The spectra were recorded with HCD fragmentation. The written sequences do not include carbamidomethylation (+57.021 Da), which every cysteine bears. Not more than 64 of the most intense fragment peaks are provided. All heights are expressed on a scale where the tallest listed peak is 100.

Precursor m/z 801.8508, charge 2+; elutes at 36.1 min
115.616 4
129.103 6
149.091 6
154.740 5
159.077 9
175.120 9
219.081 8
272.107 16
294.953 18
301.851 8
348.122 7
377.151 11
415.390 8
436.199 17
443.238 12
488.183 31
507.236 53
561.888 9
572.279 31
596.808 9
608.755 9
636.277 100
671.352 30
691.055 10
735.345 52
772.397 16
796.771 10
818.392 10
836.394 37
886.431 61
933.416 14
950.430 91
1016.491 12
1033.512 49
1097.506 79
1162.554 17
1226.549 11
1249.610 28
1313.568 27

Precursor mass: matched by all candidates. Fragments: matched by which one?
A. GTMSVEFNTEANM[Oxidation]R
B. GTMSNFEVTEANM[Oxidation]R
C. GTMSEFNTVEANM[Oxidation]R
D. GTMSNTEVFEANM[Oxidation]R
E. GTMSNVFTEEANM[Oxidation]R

C, that is, GTMSEFNTVEANM[Oxidation]R. Matched fragment ions of the b and y series: 8 for A, 9 for B, 12 for C, 8 for D and 8 for E.

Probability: 99%
Assignments:
- 159.077: b2
- 175.120: y1
- 219.081: internal-MS
- 272.107: b3-H2O
- 348.122: internal-MSE
- 377.151: b4
- 436.199: y3
- 443.238: y4-CH4SO
- 488.183: b5-H2O
- 507.236: y4
- 572.279: y5-CH4SO
- 636.277: y5
- 671.352: y6-CH4SO
- 735.345: y6
- 772.397: y7-CH4SO
- 818.392: y7-H2O
- 836.394: y7
- 933.416: y8-NH3
- 950.430: y8
- 1033.512: y9-CH4SO
- 1097.506: y9
- 1162.554: y10-CH4SO
- 1226.549: y10
- 1313.568: y11